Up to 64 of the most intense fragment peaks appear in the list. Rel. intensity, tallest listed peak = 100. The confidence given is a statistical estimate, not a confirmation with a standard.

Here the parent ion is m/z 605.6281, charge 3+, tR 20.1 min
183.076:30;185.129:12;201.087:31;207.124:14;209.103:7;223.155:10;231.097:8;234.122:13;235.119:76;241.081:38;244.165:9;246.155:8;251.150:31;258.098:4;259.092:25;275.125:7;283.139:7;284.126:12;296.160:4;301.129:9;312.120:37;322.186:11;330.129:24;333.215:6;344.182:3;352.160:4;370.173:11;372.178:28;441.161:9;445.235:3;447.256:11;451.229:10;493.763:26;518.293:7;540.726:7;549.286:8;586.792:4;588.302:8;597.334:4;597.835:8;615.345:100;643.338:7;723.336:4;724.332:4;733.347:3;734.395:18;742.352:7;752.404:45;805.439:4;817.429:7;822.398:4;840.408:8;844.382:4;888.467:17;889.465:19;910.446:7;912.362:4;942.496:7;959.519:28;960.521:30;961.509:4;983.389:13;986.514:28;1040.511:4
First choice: EAEEALADPHHPANSVK, near certain, 99%
PTMs: none | Molecular formula: C77H119N23O28 | Explained intensity: 67% | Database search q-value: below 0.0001 | Protein: ATP-dependent RNA helicase (LMXM_21_0610, E9AV28) | Residues: 55-71 | Precursor neutral mass: 1813.862 Da | Residues whose order the peaks leave open: E1-A2, E4-A5, A7-D8, S15-K17
Assigned peaks: 183.076 = b2-H2O, 185.129 = AL internal, 201.087 = b2, 207.124 = PH-CO internal, 231.097 = EE-CO internal, 235.119 = PH internal, 241.081 = EE-H2O internal, 259.092 = EE internal, 275.125 = HH internal, 283.139 = PAN internal, 284.126 = ADP internal, 312.120 = b3-H2O, 330.129 = b3, 333.215 = y3, 370.173 = PANS internal, 372.178 = PHH internal, 441.161 = b4-H2O, 445.235 = y8 2+, 447.256 = y4, 493.763 = y9 2+, 518.293 = y5, 586.792 = y11 2+, 597.334 = y6-H2O, 615.345 = y6, 643.338 = y12 2+, 734.395 = y7-H2O, 752.404 = y7, 889.465 = y8, 986.514 = y9

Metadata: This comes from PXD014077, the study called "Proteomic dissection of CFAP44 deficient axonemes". Species sampled: Leishmania mexicana MHOM/GT/2001/U1103. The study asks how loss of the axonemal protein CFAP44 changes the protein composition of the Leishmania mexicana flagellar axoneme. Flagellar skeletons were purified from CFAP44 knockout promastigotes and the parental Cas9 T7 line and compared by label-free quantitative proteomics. Experimental condition: strain: MHOM/GT/2001/U1103 Cas9 T7; material: flagellar skeletons (axonemes) of promastigotes; genotype: parental (Cas9 T7); extract: detergent- and salt-insoluble flagellar skeleton fraction. Cleavage enzyme: trypsin. Instrument used: Q Exactive. Fragmentation used: HCD.